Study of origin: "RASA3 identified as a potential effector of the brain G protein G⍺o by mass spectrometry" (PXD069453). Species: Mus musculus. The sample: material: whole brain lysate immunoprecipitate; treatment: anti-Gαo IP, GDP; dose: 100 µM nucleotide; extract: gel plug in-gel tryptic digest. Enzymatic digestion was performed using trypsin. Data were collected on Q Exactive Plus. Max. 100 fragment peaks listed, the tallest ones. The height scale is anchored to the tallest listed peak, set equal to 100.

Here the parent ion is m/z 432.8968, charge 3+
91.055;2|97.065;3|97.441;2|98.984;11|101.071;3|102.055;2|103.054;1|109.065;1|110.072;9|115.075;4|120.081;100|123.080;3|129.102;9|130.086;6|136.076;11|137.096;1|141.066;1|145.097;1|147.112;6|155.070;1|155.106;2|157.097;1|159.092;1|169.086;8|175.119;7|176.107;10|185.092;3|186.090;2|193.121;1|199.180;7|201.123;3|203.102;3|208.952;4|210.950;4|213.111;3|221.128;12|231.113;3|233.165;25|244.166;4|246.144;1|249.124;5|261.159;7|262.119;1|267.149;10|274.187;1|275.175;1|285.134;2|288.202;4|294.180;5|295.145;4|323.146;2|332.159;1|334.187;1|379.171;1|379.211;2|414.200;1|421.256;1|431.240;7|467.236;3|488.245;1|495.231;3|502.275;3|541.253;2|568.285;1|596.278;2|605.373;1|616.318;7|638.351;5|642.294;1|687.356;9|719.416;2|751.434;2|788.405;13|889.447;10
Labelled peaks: {"110.072": "Imm-H", "120.081": "Imm-F", "129.102": "y1-H2O", "130.086": "y1-NH3", "147.112": "y1", "185.092": "internal-TT-H2O", "203.102": "internal-TT", "221.128": "internal-FT-CO", "231.113": "internal-FT-H2O", "233.165": "a2", "249.124": "internal-FT", "261.159": "b2", "267.149": "internal-FF-CO", "285.134": "internal-HF", "294.180": "y2", "295.145": "internal-FF", "323.146": "internal-NAH", "431.240": "y3", "502.275": "y4", "616.318": "y5", "687.356": "y6", "788.405": "y7", "889.447": "y8"}
Peptide call: LFFTTANAHFK
How sure: firm, 99%
PTMs: none | Molecular formula: C63H89N15O15 | Precursor error: +1.8 ppm | Matched intensity: 64% | Bonds covered: 9 of 10 | Measured neutral mass: 1295.669 Da | Order not fixed by the main ion series: L1-F2